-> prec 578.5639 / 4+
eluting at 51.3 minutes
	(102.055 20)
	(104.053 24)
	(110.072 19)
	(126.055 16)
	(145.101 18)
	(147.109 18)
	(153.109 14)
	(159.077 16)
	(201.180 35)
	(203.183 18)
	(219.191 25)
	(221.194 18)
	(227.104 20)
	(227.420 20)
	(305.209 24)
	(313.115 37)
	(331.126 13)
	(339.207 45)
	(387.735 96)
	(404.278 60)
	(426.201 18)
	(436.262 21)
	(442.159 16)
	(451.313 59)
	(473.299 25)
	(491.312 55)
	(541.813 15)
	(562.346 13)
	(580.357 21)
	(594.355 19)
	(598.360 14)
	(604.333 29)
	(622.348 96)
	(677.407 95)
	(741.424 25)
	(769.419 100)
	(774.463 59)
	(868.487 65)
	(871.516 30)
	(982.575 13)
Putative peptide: [iTRAQ8plex]-VSMFVLGTGDEPPPEK[iTRAQ8plex]
Match confidence: 99%
Error: -5.4 ppm; Backbone bonds with an ion: 10 of 15; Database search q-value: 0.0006
Assignments: 102.055 -> imm(E) | 104.053 -> imm(M) | 159.077 -> int GT | 227.104 -> int EP | 305.209 -> cleaved tag | 339.207 -> y3++ | 387.735 -> y4++ | 404.278 -> b1 | 436.262 -> y5++ | 451.313 -> y1 | 473.299 -> b2-H2O | 491.312 -> b2 | 562.346 -> y2-H2O | 580.357 -> y2 | 594.355 -> a3 | 604.333 -> b3-H2O | 622.348 -> b3 | 677.407 -> y3 | 741.424 -> a4 | 769.419 -> b4 | 774.463 -> y4 | 868.487 -> b5 | 871.516 -> y5

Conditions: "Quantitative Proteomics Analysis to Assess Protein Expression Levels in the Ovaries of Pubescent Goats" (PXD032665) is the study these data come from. The sample derives from Capra hircus. Sample details: strain: Anhui white goat; material: ovary; itraq mix: prepubertal and pubertal ovaries. Digest: trypsin. Measurements were performed with Q Exactive HF as the instrument.